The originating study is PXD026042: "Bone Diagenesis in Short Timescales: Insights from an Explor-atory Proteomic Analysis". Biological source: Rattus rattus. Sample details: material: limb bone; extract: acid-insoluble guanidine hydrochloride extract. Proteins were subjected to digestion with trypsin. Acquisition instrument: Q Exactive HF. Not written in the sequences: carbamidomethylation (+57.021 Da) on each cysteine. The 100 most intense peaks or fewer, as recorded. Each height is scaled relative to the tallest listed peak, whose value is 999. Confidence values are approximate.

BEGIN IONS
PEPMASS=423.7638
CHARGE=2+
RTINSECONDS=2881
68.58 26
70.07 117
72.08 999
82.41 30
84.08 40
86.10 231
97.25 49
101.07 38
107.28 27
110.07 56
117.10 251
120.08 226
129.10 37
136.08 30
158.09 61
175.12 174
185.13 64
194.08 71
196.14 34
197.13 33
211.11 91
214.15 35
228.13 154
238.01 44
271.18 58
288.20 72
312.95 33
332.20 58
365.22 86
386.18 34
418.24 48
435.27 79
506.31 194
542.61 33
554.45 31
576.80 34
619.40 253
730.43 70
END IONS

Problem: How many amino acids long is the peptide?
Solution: Peptide length = 7 residues.

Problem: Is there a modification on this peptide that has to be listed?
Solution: No modification to report.

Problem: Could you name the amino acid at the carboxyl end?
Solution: It is arginine (R).

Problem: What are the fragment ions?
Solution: 175.12 y(1)+ | 288.20 y(2)+ | 435.27 y(3)+ | 506.31 y(4)+ | 619.40 y(5)+ | 228.13 b(2)+ | 158.09 y(1)-NH3+ | 271.18 y(2)-NH3+ | 418.24 y(3)-NH3+ | 730.43 y(6)-NH3+ | 211.11 b(2)-NH3+ | 185.13 int. LA | 332.20 int. LAF | 72.08 imm(V) | 86.10 imm(L/I) | 101.07 imm(Q) | 120.08 imm(F)

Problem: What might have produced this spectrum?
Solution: VQLAFLR
Estimated confidence: very strong, 99%
Competing matches: none found

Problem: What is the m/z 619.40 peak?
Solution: m/z 619.40 is identified as y(5)+, representing the last 5 residues (LAFLR), charge 1+.